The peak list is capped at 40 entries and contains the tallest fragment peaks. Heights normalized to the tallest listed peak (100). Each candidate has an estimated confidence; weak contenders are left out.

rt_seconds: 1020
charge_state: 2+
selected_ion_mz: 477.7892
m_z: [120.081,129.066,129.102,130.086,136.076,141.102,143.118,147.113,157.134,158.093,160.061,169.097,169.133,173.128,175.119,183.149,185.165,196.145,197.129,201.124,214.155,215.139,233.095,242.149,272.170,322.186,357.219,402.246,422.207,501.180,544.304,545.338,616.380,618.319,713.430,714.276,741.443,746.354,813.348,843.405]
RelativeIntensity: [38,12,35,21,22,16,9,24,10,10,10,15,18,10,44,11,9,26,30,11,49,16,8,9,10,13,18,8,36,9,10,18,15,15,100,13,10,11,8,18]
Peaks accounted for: y(1)+ 175.119, y(5)+ 545.338, y(6)+ 616.380, y(7)+ 713.430, y(7)++ 357.219, b(2)+ 242.149, y(1)-NH3+ 158.093, a(2)+ 214.155
Match: LQPASVALR
Reliability: 70%
Alternatives: QIPASIGLR - 5%

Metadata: Digestion: trypsin. Note that the data were acquired on Q Exactive HF with HCD fragmentation.